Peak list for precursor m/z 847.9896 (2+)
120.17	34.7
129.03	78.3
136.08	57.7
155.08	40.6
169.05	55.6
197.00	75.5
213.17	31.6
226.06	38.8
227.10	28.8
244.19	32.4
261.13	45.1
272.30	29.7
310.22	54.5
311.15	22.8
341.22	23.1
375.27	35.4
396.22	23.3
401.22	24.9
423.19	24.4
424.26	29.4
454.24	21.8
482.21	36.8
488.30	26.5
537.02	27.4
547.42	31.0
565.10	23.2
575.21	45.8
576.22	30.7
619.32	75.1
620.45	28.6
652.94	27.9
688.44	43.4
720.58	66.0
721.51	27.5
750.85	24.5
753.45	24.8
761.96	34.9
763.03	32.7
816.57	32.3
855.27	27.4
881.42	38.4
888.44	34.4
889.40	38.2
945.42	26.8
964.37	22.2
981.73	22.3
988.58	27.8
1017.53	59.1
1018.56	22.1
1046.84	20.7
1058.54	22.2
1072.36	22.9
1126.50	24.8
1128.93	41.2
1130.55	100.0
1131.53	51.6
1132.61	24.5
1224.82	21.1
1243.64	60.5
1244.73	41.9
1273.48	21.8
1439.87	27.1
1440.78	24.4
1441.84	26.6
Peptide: GPTPVILESLISINNK
Confidence: confident
Calculated monoisotopic mass: 1693.9614 Da | Mass error: +1.9 ppm | Share of listed intensity explained: 39% | Bond coverage: 11 of 15 | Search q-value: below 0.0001 | Precursor neutral mass: 1693.965 Da
Identified fragments: y10 (1130.55); y1-H2O (129.03); y13²⁺ (720.58); y11 (1243.64); y9 (1017.53); y10 iso1 (1131.53); y5 (575.21); y2 (261.13); y6 (688.44); y11 iso1 (1244.73); b2 (155.08); y3 (375.27); y8 (888.44); b6-H2O (547.42); a5 (424.26); y13 (1439.87); y4 (488.30); y13 iso1 (1440.78); b6 (565.10); y9 iso1 (1018.56)

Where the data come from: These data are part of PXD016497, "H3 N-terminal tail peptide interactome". The biological material was derived from Xenopus laevis. Sample conditions: material: egg extract; extract: biotinylated H3.3 N-terminal tail peptide pull-down, streptavidin beads. Cleaved with trypsin. The instrument in this experiment was Orbitrap Fusion; ions were fragmented by HCD. Expect fragment mass errors of up to 0.5 m/z.